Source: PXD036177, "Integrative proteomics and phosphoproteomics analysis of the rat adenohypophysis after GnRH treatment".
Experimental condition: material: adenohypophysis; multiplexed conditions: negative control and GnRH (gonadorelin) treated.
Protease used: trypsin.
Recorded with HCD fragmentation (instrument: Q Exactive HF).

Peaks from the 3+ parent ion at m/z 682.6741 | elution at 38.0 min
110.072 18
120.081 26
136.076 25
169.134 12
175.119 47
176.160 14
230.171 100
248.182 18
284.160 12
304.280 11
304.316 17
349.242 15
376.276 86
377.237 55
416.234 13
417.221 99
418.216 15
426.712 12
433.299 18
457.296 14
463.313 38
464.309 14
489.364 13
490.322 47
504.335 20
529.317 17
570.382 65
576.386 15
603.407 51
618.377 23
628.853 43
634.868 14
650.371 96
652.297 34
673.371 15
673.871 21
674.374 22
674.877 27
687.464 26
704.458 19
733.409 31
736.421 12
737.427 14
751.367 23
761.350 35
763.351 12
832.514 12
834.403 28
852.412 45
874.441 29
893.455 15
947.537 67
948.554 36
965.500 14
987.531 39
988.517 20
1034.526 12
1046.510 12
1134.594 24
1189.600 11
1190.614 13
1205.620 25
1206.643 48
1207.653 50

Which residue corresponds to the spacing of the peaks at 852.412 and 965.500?
Gap: 113.088 | Match: leucine or isoleucine (L/I) | Residue mass: 113.084

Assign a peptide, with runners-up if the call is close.
[+229.1629]-FC[+57.0215]DVTLSTC[+57.0215]DNQK[+229.1629] [high]

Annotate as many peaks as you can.
120.081 -> imm F; 230.171 -> intact tag; 349.242 -> a1; 376.276 -> y1; 377.237 -> b1; 504.335 -> y2; 618.377 -> y3; 652.297 -> b3; 733.409 -> y4; 751.367 -> b4; 834.403 -> b5-H2O; 852.412 -> b5; 965.500 -> b6; 1034.526 -> b7-H2O

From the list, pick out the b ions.
b1, b3, b4, b5 and b6.